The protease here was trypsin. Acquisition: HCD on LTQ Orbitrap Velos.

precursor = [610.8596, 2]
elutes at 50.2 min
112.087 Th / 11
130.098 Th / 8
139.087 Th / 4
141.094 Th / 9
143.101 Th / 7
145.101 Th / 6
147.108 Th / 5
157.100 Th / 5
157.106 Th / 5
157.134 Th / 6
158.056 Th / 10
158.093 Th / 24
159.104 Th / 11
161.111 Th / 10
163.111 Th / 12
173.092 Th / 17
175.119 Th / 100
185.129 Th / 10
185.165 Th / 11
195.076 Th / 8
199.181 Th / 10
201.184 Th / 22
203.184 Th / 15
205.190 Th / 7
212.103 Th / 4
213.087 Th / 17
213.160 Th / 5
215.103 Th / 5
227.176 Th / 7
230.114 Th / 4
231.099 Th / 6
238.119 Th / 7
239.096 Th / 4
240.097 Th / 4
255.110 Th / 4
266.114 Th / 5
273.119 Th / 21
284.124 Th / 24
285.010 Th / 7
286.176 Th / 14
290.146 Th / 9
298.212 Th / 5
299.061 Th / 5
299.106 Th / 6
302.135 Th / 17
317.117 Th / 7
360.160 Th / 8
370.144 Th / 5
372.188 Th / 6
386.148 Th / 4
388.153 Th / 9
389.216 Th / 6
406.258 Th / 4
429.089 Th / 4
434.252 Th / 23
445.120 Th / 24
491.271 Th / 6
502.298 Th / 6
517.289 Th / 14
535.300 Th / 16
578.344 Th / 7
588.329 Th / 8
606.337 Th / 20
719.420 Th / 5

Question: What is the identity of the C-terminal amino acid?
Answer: R, that is, arginine.

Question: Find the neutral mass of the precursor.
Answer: 1219.705 Da, calculated as (m/z − 1.00728) × 2.

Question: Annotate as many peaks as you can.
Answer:
175.119	y1
158.093	y1-NH3
434.252	b1
273.119	y2-NH3
606.337	b3
535.300	b2
517.289	b2-H2O
286.176	internal-TAL
112.087	immonium R-NH3
290.146	y2
588.329	b3-H2O
578.344	a3
502.298	y4
389.216	y3
372.188	y3-NH3
719.420	b4
298.212	internal-ALL
157.106	y1-H2O
406.258	a1

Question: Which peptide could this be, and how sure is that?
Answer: (itraq8)-ETALLVDR
Confidence: confident

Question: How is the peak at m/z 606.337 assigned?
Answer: That peak, m/z 606.337, is b3: the first 3 residues (ETA), charge 1+.